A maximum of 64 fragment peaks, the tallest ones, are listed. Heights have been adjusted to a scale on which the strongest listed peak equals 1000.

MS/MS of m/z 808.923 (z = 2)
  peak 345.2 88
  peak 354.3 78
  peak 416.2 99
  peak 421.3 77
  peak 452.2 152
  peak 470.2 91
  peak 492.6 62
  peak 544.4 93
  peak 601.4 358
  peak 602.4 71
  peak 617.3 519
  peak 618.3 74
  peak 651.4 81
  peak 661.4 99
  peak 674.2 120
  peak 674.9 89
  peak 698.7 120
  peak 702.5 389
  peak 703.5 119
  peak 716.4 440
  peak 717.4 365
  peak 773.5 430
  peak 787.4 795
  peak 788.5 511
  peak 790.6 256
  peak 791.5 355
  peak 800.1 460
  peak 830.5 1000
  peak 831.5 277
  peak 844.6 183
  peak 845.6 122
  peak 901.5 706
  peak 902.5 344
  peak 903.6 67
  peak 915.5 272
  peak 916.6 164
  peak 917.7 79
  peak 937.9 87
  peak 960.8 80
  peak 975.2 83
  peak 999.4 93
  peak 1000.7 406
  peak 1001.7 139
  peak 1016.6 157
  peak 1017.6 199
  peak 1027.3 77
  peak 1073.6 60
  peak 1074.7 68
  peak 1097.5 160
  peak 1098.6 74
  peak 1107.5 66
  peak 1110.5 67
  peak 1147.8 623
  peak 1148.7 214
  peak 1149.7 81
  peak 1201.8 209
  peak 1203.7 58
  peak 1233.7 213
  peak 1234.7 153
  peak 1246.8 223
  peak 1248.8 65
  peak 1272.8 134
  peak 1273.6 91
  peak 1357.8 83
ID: DPGTVFVAGATGQAGIR, 0.99
PTMs: none; Chemical formula: C70H113N21O23; Calculated mass: 1615.8318 Da; Bond coverage: 11 of 16; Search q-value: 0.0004; Measured neutral mass: 1615.831 Da
Peak labels:
  peak 345.2 88 y3
  peak 354.3 78 b4-NH3
  peak 416.2 99 y4
  peak 421.3 77 none
  peak 452.2 152 b5-H2O
  peak 470.2 91 b5
  peak 492.6 62 none
  peak 544.4 93 y5
  peak 601.4 358 y6
  peak 602.4 71 y6 isotope
  peak 617.3 519 b6
  peak 618.3 74 b6 isotope
  peak 651.4 81 none
  peak 661.4 99 none
  peak 674.2 120 none
  peak 674.9 89 none
  peak 698.7 120 none
  peak 702.5 389 y7
  peak 703.5 119 y7 isotope
  peak 716.4 440 b7
  peak 717.4 365 none
  peak 773.5 430 y8
  peak 787.4 795 b8
  peak 788.5 511 b8 isotope
  peak 790.6 256 none
  peak 791.5 355 none
  peak 800.1 460 precursor-H2O 2+
  peak 830.5 1000 y9
  peak 831.5 277 y9 isotope
  peak 844.6 183 b9
  peak 845.6 122 b9 isotope
  peak 901.5 706 y10
  peak 902.5 344 y10 isotope
  peak 903.6 67 none
  peak 915.5 272 b10
  peak 916.6 164 b10 isotope
  peak 917.7 79 none
  peak 937.9 87 none
  peak 960.8 80 none
  peak 975.2 83 none
  peak 999.4 93 none
  peak 1000.7 406 y11
  peak 1001.7 139 y11 isotope
  peak 1016.6 157 b11
  peak 1017.6 199 none
  peak 1027.3 77 none
  peak 1073.6 60 b12
  peak 1074.7 68 none
  peak 1097.5 160 none
  peak 1098.6 74 none
  peak 1107.5 66 none
  peak 1110.5 67 none
  peak 1147.8 623 y12
  peak 1148.7 214 y12 isotope
  peak 1149.7 81 none
  peak 1201.8 209 b13
  peak 1203.7 58 none
  peak 1233.7 213 none
  peak 1234.7 153 none
  peak 1246.8 223 y13
  peak 1248.8 65 none
  peak 1272.8 134 b14
  peak 1273.6 91 b14 isotope
  peak 1357.8 83 none

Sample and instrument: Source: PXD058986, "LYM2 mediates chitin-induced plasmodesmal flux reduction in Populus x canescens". The sample under study is from Populus tremula x Populus alba. The sample: strain: INRA 717-1B4; material: leaf; extract: chitin bead affinity pull-down, SDS-PAGE gel slice in-gel tryptic digest. The digestion used trypsin. The instrument in this experiment was LTQ Orbitrap Velos. Fragment tolerance: 0.5 m/z.